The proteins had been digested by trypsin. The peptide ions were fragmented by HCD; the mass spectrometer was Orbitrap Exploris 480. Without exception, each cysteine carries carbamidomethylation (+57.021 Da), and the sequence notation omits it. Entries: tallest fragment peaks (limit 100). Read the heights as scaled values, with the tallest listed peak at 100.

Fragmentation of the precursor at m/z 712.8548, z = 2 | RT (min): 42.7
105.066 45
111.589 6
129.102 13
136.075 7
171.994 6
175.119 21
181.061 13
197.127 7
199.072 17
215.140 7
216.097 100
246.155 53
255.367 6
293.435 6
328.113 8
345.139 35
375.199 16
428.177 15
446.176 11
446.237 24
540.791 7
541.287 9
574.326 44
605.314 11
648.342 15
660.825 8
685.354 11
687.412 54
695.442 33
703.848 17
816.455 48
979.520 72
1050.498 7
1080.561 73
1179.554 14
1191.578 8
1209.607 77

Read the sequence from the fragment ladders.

Taking the precursor at m/z 712.8548 with its charge of 2+, we get a neutral mass of 1423.695 Da.

y series (read from the C-terminus; start 19.018, water plus a proton):
y1 175.119: +156.101 = R
y2 246.155: +71.036 = A
y3 375.199: +129.044 = E
y4 446.237: +71.038 = A
y5 574.326: +128.089 = K
y6 687.412: +113.086 = L/I
y7 816.455: +129.043 = E
y8 979.520: +163.065 = Y
y9 1080.561: +101.041 = T
y10 1209.607: +129.046 = E
Delta (MH+ - last y): 215.10 = a gap that fits N + T, or Q + S (order open)

Stepping through the b ions from the N-terminus, beginning from a proton (1.007):
b2 216.097: +215.090 = a gap that fits N + T, or Q + S (order open)
b3 345.139: +129.042 = E
b 1050.498: +705.359 = residues not identified by this step
b 1179.554: +129.056 = E
Going from the last b ion to the whole peptide (MH+ minus water): 227.14 = a gap that fits A + R, or L/I + N, or Q + V (order open)

Result: [gap 215.090]ETYELKAEAR, incomplete where a mass is shown. Mass does not tell L from I, so L stands for either.

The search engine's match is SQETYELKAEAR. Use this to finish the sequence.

SQ accounts for the 215.090 gap (calc. 215.091).
Peptide mass: 1423.694 Da (calculated).

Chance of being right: 0.99
Annotation: 136.075 is imm(Y); 175.119 is y1; 199.072 is b2-NH3; 216.097 is b2; 246.155 is y2; 328.113 is b3-NH3; 345.139 is b3; 375.199 is y3; 428.177 is b4-H2O; 446.237 is y4; 540.791 is y9++; 574.326 is y5; 605.314 is y10++; 660.825 is y11-NH3++; 687.412 is y6; 703.848 is prec-H2O++; 816.455 is y7; 979.520 is y8; 1050.498 is b9; 1080.561 is y9; 1179.554 is b10; 1209.607 is y10